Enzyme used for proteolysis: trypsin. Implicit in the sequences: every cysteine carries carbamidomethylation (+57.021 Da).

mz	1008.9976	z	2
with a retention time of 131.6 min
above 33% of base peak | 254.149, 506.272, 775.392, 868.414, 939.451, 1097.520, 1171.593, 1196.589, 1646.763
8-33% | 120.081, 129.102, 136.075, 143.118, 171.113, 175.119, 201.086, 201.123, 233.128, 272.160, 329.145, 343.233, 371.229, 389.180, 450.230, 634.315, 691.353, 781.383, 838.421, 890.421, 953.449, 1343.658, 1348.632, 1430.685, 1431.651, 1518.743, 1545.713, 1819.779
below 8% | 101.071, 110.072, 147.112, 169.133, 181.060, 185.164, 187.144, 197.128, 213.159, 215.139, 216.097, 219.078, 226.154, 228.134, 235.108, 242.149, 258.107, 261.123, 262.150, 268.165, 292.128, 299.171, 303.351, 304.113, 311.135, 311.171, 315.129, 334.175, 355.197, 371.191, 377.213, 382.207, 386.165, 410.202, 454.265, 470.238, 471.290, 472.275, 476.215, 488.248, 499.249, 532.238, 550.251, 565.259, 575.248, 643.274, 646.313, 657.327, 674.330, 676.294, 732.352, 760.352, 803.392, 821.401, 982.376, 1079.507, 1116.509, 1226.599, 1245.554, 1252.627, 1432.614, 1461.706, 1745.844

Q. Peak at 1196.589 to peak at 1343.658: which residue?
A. That is a gap of 147.069, so it matches phenylalanine (F) (residue mass 147.068).

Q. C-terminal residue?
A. R = arginine.

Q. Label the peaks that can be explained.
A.
immonium Q 101.071
immonium F 120.081
y1 175.119
int. LV-CO 185.164
int. SL 201.123
int. LV 213.159
int. SF 235.108
b3-H2O 254.149
int. QE 258.107
b3 272.160
int. TDS 304.113
int. SFV 334.175
a4 343.233
b4 371.229
y3 377.213
b5-H2O 454.265
b5 472.275
y4-H2O 488.248
y5 634.315
b7 674.330
y6 781.383
b8-H2O 803.392
b8 821.401
y7 868.414
y8 939.451
y10-H2O 1079.507
y10 1097.520
y11 1196.589
y12 1343.658
y13 1430.685
y14 1545.713
y15 1646.763
y16 1745.844

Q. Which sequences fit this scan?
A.
- ASLVTDSFVSAASFQETTR (99%)

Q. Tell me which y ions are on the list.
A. y1, y3, y5, y6, y7, y8, y10, y11, y12, y13, y14, y15 and y16.

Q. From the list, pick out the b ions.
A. b3, b4, b5, b7 and b8.

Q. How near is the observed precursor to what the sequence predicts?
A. Referenced to the computed m/z of 1008.9973, the error is +0.3 ppm.

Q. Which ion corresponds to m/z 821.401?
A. The m/z 821.401 peak is b8, meaning the first 8 residues (ASLVTDSF), charge 1+.